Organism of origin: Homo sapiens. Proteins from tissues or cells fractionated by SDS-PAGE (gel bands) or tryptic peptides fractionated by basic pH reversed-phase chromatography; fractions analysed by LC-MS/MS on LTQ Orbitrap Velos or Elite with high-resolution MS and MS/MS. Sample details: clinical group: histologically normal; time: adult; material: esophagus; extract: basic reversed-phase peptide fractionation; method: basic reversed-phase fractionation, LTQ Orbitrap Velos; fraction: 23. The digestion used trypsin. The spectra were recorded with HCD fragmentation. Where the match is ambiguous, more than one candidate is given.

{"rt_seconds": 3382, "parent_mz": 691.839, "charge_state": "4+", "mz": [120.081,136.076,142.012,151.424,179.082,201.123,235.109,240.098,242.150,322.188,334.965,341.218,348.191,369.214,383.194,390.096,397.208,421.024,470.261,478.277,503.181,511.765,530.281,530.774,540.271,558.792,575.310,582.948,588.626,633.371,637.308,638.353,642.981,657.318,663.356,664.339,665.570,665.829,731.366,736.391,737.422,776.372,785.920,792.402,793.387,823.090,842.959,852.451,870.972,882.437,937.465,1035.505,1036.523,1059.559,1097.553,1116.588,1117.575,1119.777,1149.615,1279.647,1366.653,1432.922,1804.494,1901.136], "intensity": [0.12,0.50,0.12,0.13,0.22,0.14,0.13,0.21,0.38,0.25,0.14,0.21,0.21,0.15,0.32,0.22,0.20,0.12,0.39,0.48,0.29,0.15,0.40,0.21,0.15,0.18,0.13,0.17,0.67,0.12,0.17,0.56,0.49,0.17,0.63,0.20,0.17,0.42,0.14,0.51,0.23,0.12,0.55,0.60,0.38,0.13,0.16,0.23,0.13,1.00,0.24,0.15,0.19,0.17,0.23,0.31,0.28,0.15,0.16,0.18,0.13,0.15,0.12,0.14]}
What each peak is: 322.188 -> y2; 478.277 -> y4; 663.356 -> y6; 792.402 -> y7; 1059.559 -> y10; 530.281 -> y10²⁺; 1116.588 -> y11; 558.792 -> y11²⁺; 1279.647 -> y12; 242.150 -> b2; 341.218 -> b3; 470.261 -> b4; 638.353 -> b6; 737.422 -> b7; 852.451 -> b8; 1097.553 -> b11; 383.194 -> internal PAVD; 397.208 -> internal VEPA; 120.081 -> immonium F; 136.076 -> immonium Y
Call: LQVEPAVDTSGVQ(deam)C(cam)YGPGIEGQGVFR
Confidence in the match: 0.90
Not ruled out: LQVEPAVDTSGVQC(cam)YGPGIEGQGVFR selected as M+1 - 0.05
The extra dalton could be deamidation or an isotope peak.
PTMs: deamidation on Q13 and carbamidomethylation on C14
Monoisotopic mass: 2763.3174 Da
Cleavages seen: 14 of 25
Protein: Filamin-A (FLNA, P21333)
Residues: 1247-1272
Taxon: Homo sapiens